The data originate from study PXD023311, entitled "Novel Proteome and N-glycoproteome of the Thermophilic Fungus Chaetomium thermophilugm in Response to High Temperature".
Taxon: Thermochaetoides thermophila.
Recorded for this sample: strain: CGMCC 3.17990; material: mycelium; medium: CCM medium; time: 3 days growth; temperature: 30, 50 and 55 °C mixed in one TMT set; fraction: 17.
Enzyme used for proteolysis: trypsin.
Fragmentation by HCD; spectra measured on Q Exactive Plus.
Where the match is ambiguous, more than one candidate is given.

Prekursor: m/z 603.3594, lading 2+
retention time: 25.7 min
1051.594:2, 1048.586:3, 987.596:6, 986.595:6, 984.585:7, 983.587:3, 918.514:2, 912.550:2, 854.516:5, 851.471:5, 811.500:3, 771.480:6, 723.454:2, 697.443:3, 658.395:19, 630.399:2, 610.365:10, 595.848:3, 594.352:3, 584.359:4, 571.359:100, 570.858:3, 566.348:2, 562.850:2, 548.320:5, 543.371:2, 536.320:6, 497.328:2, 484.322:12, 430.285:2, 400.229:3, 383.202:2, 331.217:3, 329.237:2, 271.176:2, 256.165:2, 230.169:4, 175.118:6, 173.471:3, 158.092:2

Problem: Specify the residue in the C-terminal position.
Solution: R, that is, arginine.

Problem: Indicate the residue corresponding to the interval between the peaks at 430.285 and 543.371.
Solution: Between the peaks lies a gap of 113.086, matching leucine or isoleucine (L/I), for which the residue mass is 113.084.

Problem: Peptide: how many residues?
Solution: 8 amino acid residues.

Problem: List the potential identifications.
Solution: [+229.1629]-TVLDLM[+15.9949]LR
P(correct): 0.99

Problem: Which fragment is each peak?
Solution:
* 571.359 = p-CH4SO(2+)
* 658.395 = b4
* 484.322 = y4-CH4SO
* 771.480 = b5
* 175.118 = y1
* 548.320 = y4
* 854.516 = b6-CH4SO
* 230.169 = intact tag
* 594.352 = p-H2O(2+)
* 811.500 = y7-CH4SO
* 331.217 = b1
* 918.514 = b6
* 271.176 = y2-NH3
* 430.285 = b2
* 630.399 = a4
* 543.371 = b3
* 158.092 = y1-NH3
Another precursor seems to contribute: [+229.1629]-VPASLNDSALPIPGAR, 3+, precursor 603.01. Ions: y4 400.229, b3 497.328, b4 584.359, y6 610.365, b5 697.443, y7 723.454